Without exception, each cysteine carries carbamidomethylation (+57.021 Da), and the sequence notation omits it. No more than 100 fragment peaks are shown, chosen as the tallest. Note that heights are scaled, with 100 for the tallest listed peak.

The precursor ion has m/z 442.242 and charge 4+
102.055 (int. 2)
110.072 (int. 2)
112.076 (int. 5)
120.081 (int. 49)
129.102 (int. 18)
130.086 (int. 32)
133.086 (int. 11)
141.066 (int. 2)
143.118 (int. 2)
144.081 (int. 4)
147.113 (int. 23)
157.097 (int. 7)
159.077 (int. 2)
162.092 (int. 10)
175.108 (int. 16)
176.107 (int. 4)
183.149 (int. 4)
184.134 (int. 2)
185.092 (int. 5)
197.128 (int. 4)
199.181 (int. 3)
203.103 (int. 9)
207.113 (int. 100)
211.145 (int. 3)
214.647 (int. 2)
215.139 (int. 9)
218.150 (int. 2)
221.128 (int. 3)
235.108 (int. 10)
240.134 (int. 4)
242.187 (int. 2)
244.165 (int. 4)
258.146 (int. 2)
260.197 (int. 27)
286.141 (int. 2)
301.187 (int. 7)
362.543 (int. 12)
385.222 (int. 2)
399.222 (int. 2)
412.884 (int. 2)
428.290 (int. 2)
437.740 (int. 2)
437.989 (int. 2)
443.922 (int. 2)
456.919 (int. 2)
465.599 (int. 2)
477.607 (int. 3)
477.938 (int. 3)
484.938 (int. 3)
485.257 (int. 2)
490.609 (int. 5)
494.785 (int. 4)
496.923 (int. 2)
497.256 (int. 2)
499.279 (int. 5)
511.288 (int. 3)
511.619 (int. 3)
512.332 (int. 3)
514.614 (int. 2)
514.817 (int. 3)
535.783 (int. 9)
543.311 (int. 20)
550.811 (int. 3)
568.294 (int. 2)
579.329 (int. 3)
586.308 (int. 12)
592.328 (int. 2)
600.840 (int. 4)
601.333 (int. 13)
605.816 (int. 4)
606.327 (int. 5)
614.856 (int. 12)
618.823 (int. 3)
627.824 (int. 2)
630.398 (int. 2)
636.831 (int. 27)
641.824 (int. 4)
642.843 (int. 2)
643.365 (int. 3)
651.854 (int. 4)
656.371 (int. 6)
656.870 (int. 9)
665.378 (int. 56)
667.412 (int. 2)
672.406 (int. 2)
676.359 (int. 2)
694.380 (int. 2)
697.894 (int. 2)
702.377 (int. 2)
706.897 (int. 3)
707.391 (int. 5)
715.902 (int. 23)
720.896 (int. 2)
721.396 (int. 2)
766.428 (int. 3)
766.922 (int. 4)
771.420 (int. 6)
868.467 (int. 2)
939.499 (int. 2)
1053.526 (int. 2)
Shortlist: {"SFTTTAEREIVRDIK": 0.99}
Modified residues: none
Formula: C76H128N22O26
Share of listed intensity explained: 60%
Bonds covered: 9 of 14
Order not shown by the fragments: S1-F2, R8-I10, V11-D13
Annotation: 207.113 (a2), 665.378 (y11++), 120.081 (immonium F), 130.086 (y1-NH3), 260.197 (y2), 715.902 (y12++), 147.113 (y1), 129.102 (y1-H2O), 175.108 (int(TT-CO)), 614.856 (y10++), 235.108 (b2), 656.870 (y11-NH3++), 203.103 (int(TT)), 656.371 (y11-H2O++), 707.391 (y12-NH3++), 185.092 (int(TT-H2O)), 579.329 (y9++), 706.897 (y12-H2O++), 477.938 (y12+++ iso1), 477.607 (y12+++), 511.619 (y13+++ iso1), 766.428 (y13++), 514.817 (y8++), 511.288 (y13+++), 242.187 (y2-H2O), 437.989 (precursor-NH3++++), 630.398 (y5), 437.740 (precursor-H2O++++), 385.222 (int(RDI)), 102.055 (immonium E), 443.922 (y11+++)

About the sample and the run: Source species: Homo sapiens. Experimental condition: method: Q Exactive, LC-MS/MS. Peptides were fragmented with HCD.